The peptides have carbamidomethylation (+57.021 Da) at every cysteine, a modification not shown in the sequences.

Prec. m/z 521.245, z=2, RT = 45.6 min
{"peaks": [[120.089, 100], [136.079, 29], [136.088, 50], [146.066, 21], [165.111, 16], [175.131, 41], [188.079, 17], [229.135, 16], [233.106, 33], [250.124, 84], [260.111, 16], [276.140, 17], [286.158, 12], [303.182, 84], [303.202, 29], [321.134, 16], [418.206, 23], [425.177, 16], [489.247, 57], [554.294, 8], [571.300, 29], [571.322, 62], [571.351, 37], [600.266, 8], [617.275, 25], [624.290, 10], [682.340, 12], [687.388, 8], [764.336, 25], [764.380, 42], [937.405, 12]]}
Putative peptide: NYFQAN[Deamidated]GAR, probability 99%
Calculated mass: 1040.4676 Da
Matched intensity: 42%
Bond coverage: 5 of 8
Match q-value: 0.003
Precursor neutral mass: 1040.475 Da
Order taken from the database: N1-Y2, G7-R9
Explained peaks: 136.079 (Y immonium); 229.135 (y2-NH3); 250.124 (a2); 260.111 (b2-H2O); 286.158 (y3-NH3); 303.182 (y3); 418.206 (y4); 425.177 (b3); 489.247 (y5); 600.266 (y6-NH3); 624.290 (b5); 764.380 (y7)

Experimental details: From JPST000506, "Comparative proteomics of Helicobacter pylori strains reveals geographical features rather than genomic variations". The sample: organism: Helicobacter pylori. Enzymatic digestion was performed using trypsin.